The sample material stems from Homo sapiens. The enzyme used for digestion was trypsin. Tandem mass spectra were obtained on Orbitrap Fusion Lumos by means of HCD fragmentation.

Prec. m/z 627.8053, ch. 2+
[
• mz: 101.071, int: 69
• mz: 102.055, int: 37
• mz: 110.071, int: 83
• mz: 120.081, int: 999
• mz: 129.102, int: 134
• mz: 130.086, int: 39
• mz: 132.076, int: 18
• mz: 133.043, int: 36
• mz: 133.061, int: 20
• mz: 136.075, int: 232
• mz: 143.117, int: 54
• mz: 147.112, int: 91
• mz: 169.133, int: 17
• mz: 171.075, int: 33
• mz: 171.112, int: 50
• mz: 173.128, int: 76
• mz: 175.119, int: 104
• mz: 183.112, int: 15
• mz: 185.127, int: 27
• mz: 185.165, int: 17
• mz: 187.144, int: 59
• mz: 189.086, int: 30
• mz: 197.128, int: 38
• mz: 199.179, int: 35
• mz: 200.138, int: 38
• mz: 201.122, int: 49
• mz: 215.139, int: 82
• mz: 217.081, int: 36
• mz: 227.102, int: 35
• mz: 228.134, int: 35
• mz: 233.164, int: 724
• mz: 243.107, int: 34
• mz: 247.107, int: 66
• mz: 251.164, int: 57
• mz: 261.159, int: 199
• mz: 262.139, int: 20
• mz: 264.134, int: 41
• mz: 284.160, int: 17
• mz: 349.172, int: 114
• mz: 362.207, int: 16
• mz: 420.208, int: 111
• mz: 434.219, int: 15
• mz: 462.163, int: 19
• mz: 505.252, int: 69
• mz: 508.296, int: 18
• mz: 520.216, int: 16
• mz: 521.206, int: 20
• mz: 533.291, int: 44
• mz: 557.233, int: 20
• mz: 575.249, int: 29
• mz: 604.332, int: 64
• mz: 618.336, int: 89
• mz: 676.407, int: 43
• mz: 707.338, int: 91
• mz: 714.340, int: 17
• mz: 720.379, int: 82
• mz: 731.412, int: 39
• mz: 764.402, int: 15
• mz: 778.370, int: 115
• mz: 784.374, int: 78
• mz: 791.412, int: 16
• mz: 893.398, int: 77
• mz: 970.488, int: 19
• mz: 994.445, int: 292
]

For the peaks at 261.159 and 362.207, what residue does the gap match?
With a residue mass of 101.048, threonine (T) matches the gap of 101.048.

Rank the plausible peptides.
FLTDACALASDK
Confidence: 99%

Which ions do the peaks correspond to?
Imm-F = 120.081 | y1-H2O = 129.102 | y1-NH3 = 130.086 | y1 = 147.112 | internal-AL = 185.127 | internal-LT-CO = 187.144 | internal-TD-CO = 189.086 | internal-LT-H2O = 197.128 | internal-LT = 215.139 | internal-TD = 217.081 | a2 = 233.164 | b2 = 261.159 | y2 = 262.139 | y3 = 349.172 | b3 = 362.207 | y4 = 420.208 | y5 = 533.291 | y6 = 604.332 | y7 = 707.338 | y8 = 778.370 | y9 = 893.398 | y10 = 994.445